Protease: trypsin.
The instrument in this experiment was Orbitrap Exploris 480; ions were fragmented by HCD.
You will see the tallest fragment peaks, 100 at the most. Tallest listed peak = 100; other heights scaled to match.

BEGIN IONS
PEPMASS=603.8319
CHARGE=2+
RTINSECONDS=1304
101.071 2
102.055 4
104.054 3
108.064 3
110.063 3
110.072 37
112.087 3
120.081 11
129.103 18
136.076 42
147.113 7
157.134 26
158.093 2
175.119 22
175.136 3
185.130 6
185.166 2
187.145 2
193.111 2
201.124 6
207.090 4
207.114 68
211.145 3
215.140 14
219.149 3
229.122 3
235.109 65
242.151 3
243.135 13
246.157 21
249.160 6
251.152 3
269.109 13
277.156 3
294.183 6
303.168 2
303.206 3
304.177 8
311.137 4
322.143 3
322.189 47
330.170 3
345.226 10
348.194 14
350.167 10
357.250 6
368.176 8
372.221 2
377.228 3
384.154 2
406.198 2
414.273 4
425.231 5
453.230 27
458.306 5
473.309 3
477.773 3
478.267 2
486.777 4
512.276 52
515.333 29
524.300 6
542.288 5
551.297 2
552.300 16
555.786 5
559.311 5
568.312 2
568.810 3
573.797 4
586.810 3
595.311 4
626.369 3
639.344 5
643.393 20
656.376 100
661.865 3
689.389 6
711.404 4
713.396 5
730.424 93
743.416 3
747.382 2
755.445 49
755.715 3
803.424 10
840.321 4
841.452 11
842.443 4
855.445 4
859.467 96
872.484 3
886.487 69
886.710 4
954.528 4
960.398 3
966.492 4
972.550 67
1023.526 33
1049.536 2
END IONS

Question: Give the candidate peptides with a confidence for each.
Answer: AYLESQGLVAR, 0.99

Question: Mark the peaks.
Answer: immonium Q (101.071); immonium E (102.055); immonium R-NH3 (112.087); immonium Y (136.076); y1-NH3 (158.093); y1 (175.119); a2 (207.114); internal-LE-CO (215.140); b2 (235.109); internal-LE (243.135); y2 (246.157); internal-YL-CO (249.160); internal-YL (277.156); y3 (345.226); b3 (348.194); internal-YLE (406.198); y4 (458.306); y9-H2O^2 (477.773); y9-NH3^2 (478.267); y9^2 (486.777); y5 (515.333); y10-H2O^2 (559.311); y10^2 (568.312); y10^2+i (568.810); parent-NH3^2 (595.311); y6-NH3 (626.369); y6 (643.393); y7-NH3 (713.396); y7 (730.424); y8-H2O (841.452); y8-NH3 (842.443); y8 (859.467); y9 (972.550)
Another precursor seems to contribute: ALHMVPLAEAR (2+, m/z 604.34): b2 (185.130); b3 (322.189); b4 (453.230); b5 (552.300); y6 (656.376); y7 (755.445); y8 (886.487)